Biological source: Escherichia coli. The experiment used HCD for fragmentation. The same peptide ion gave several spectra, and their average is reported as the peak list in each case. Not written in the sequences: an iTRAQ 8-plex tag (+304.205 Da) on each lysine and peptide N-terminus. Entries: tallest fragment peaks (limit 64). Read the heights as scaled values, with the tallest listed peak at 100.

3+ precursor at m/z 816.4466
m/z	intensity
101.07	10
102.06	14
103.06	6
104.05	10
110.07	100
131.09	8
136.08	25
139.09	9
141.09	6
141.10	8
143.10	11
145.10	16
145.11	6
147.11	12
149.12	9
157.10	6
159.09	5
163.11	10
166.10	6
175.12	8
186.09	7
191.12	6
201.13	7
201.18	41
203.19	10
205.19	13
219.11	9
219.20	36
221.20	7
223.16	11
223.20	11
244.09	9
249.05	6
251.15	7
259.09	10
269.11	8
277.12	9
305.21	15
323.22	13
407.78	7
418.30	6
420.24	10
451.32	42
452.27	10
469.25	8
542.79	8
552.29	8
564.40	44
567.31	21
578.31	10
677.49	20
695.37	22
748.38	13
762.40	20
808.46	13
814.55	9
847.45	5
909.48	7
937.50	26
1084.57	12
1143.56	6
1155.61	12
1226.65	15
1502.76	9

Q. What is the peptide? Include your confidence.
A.
1. FDQIEFAAFEMHILK | 0.99

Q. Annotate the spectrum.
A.
101.07,Q immonium
102.06,E immonium
104.05,M immonium
110.07,H immonium
191.12,internal FA-CO
219.11,internal FA
223.16,internal HI-CO
244.09,internal DQ
251.15,internal HI
269.11,internal MH
277.12,internal EF
305.21,intact tag
407.78,y4(2+)
451.32,y1
564.40,y2
567.31,b2
677.49,y3
695.37,b3
808.46,b4
814.55,y4
937.50,b5
1084.57,b6
1155.61,b7
1226.65,b8
1502.76,b10

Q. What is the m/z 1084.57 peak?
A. The peak at m/z 1084.57 is the ion b6, which here means the first 6 residues (FDQIEF), charge 1+.

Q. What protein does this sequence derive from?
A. Mannonate dehydratase (uxuA, P24215), residues 128 to 142.